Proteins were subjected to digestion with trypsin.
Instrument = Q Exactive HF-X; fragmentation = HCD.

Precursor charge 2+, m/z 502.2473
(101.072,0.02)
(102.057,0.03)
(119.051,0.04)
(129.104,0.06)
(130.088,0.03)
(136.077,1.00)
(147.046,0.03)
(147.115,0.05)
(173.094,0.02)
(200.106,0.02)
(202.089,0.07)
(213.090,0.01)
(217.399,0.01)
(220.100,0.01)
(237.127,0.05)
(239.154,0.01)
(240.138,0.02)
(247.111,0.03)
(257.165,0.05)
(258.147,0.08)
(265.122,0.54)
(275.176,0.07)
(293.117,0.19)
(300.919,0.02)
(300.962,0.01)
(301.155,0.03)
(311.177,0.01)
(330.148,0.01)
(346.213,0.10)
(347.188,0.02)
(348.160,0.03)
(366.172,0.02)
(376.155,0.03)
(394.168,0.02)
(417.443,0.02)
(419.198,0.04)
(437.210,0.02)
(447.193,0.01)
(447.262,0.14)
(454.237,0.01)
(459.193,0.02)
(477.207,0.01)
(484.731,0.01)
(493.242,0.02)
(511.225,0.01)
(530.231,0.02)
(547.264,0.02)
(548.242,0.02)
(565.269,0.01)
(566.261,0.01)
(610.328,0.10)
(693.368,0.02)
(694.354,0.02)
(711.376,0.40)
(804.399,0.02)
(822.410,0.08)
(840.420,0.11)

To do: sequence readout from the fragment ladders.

Precursor neutral mass is 1002.480 Da (m/z 502.2473, charge state 2+).

y ions: C-terminus first, starting mass water plus a proton (19.018):
y1 147.115: +128.097 = K
y2 275.176: +128.061 = Q
y3 346.213: +71.037 = A
y4 447.262: +101.049 = T
y5 610.328: +163.066 = Y
y6 711.376: +101.048 = T
y7 840.420: +129.044 = E
From the final y ion to the full peptide (MH+): 163.07 = Y

With a proton (1.007) as the starting point, the b ladder from the N-terminus reads:
b2 293.117: +292.110 = possibly E + Y (order not shown)
b3 394.168: +101.051 = T

Matched peptide: YETYTAQK. Calculated mass: 1002.466 Da.

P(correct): 99%
Peaks accounted for:
136.077	Y immonium
265.122	a2
711.376	y6
293.117	b2
447.262	y4
840.420	y7
610.328	y5
346.213	y3
258.147	y2-17
822.410	y7-18
275.176	y2
129.104	y1-18
147.115	y1
257.165	y2-18
102.057	E immonium
376.155	b3-18
130.088	y1-17
301.155	internal-TAQ
366.172	a3
694.354	y6-17
101.072	Q immonium
693.368	y6-18
173.094	internal-TA
200.106	internal-AQ
394.168	b3
437.210	internal-TYTA
493.242	precursor-18^2+
347.188	y6-18^2+